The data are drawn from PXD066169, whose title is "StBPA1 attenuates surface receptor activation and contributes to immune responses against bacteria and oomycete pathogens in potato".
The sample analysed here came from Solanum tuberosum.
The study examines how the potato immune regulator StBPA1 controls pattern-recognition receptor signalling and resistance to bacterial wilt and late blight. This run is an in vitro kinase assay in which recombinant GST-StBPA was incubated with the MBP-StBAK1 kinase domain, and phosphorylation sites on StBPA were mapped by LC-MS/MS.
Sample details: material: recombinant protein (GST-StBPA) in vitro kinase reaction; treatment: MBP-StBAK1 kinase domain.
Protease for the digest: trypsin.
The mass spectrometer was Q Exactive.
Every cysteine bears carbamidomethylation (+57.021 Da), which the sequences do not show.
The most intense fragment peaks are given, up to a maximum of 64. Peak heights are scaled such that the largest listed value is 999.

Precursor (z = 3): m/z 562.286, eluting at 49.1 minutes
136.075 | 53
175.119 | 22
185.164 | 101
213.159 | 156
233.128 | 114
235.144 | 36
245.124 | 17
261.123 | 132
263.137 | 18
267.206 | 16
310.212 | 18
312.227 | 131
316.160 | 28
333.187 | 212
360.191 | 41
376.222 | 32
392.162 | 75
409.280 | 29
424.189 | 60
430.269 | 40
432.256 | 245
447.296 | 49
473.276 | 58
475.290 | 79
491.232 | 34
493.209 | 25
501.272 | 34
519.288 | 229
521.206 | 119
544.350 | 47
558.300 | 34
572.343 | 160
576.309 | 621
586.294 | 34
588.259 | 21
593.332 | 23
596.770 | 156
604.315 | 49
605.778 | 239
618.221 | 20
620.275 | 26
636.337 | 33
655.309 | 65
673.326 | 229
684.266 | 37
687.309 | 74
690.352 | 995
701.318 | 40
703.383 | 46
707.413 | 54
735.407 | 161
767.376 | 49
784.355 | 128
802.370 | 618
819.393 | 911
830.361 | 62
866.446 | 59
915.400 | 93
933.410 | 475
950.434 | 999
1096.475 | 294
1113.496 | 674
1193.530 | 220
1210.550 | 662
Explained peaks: y_1 +R 175.119, y_3 +AS 333.187, y_4 +V 432.256, y_5 +S 519.288, y_6 +G 576.309, y_7 +N 690.352, y_8 +E 819.393, y_9 +M 950.434, y_10 +Y 1113.496, y_11 +P 1210.550, y_11++ 605.778, y_12++ +Y 687.309, b_2 +VL 213.159, b_3 +V 312.227, b_4 +Y 475.290, b_5 +P 572.343, b_6 +Y 735.407, b_7 +M 866.446, y_2-NH3 245.124, y_3-NH3 316.160, y_5-H2O 501.272, y_6-H2O 558.300, y_7-NH3 673.326, y_8-NH3 802.370, y_9-NH3 933.410, y_10-NH3 1096.475, y_11-NH3 1193.530, y_11-H2O++ 596.770, a_2 185.164, a_4 447.296, a_5 544.350, a_6 707.413, YP-CO internal 233.128, VY-CO internal 235.144, YP internal 261.123, VY internal 263.137, VYP internal 360.191, LVY internal 376.222, PYM internal 392.162, LVYP internal 473.276, PYME internal 521.206, immonium Y 136.075
Suggested sequence: VLVYPYMENGSVASR
Probability: 99%
Modified residues: none
Elemental formula: C75H117N19O23S
Monoisotopic mass: 1683.8290 Da
Explained intensity: 91%
Measured neutral mass: 1683.836 Da
Order not fixed by the main ion series: V1-L2, A13-S14